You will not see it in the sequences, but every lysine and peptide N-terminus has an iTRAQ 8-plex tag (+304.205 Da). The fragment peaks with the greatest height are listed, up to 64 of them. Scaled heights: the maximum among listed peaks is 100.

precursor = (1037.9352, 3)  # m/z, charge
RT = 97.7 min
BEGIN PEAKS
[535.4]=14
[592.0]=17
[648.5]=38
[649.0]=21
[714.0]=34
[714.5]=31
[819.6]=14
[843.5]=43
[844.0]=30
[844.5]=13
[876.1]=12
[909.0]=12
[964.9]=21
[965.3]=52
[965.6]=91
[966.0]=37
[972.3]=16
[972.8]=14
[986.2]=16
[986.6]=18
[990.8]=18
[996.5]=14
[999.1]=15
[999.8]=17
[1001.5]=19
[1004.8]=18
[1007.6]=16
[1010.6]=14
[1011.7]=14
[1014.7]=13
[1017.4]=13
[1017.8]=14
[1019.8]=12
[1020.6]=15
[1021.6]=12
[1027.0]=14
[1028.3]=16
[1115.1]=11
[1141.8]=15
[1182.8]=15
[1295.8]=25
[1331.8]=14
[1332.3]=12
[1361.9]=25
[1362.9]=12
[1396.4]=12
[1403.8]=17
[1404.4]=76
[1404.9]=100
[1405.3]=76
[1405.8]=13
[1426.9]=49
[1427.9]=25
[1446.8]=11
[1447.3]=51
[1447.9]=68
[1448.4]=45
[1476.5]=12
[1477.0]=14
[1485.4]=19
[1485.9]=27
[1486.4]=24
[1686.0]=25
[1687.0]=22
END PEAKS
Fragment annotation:
b4 2+	535.4
b5 2+	592.0
b6 2+	648.5
b7 2+	714.0
b9 2+	819.6
y10 2+	843.5
b10 2+	876.1
y11 2+	909.0
y12 2+	965.6
b12 2+	986.2
b13 2+	1014.7
b15 2+ or y15 2+	1115.1
y5	1141.8
b5	1182.8
b6	1295.8
y7	1361.9
y7 isotope	1362.9
b7	1426.9
b7 isotope	1427.9
y10	1686.0
y10 isotope	1687.0
Match: FKGQILMPNIGYGSNKK
Confidence: confident
Lower-ranked matches: nothing close
Monoisotopic mass: 3110.8349 Da
Error: -16.4 ppm
Cleavages seen: 8 of 16
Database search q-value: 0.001
Order not fixed by the main ion series: F1-Q4, P8-N9, G11-Y12, S14-K17

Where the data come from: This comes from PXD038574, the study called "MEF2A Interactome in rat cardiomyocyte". Source species: Rattus norvegicus. Conditions of this sample: strain: Sprague Dawley; material: primary neonatal cardiomyocytes; treatment: anti-Flag immunoprecipitation; medium: DMEM/F12 with 10% fetal bovine serum; mixed conditions: 3 Flag-MEF2A transfected and 3 non-transfected control IPs. Peptides were produced with trypsin as the protease. Data were collected with CID fragmentation on Orbitrap Fusion. Fragment tolerance: 0.5 m/z.